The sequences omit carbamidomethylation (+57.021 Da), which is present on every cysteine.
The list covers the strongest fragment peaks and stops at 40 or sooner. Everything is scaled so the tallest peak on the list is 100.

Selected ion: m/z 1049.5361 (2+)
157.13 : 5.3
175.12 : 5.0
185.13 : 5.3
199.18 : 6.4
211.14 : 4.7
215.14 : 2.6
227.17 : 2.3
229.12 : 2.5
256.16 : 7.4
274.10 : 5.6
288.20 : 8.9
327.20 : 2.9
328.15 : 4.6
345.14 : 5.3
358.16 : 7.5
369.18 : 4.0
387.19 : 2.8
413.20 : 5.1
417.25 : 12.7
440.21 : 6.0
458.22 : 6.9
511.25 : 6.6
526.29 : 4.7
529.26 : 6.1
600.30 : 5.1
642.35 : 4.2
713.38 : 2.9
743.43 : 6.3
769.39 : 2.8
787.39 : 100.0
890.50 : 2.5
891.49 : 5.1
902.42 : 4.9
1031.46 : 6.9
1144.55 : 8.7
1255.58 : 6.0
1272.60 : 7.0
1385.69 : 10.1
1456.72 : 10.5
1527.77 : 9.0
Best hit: ALSDALAALQIEDPSADELR, 0.99
Elemental formula: C89H148N24O34; Matched intensity: 78%; Precursor neutral mass: 2097.058 Da; Peptide ends: one end was not made by the enzyme; Residues whose order the peaks leave open: A1-L2, S3-D4, P14-D17
Fragment annotation:
157.13 : 5.3 (a(2))
175.12 : 5.0 (y(1))
185.13 : 5.3 (b(2))
199.18 : 6.4 (?)
211.14 : 4.7 (?)
215.14 : 2.6 (?)
227.17 : 2.3 (?)
229.12 : 2.5 (?)
256.16 : 7.4 (internal ALA)
274.10 : 5.6 (internal SDA)
288.20 : 8.9 (y(2))
327.20 : 2.9 (internal ALAA)
328.15 : 4.6 (?)
345.14 : 5.3 (?)
358.16 : 7.5 (internal IED)
369.18 : 4.0 (b(4)-H2O)
387.19 : 2.8 (b(4))
413.20 : 5.1 (?)
417.25 : 12.7 (y(3))
440.21 : 6.0 (b(5)-H2O)
458.22 : 6.9 (b(5))
511.25 : 6.6 (?)
526.29 : 4.7 (?)
529.26 : 6.1 (?)
600.30 : 5.1 (?)
642.35 : 4.2 (b(7))
713.38 : 2.9 (b(8))
743.43 : 6.3 (?)
769.39 : 2.8 (y(7)-H2O)
787.39 : 100.0 (y(7))
890.50 : 2.5 (?)
891.49 : 5.1 (?)
902.42 : 4.9 (y(8))
1031.46 : 6.9 (y(9))
1144.55 : 8.7 (y(10))
1255.58 : 6.0 (y(11)-NH3)
1272.60 : 7.0 (y(11))
1385.69 : 10.1 (y(12))
1456.72 : 10.5 (y(13))
1527.77 : 9.0 (y(14))

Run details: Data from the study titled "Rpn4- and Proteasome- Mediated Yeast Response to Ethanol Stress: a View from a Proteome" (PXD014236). In terms of species, the sample is from Saccharomyces cerevisiae. Conditions of this sample: medium: YPD. The digestion used trypsin. Run on Q Exactive HF.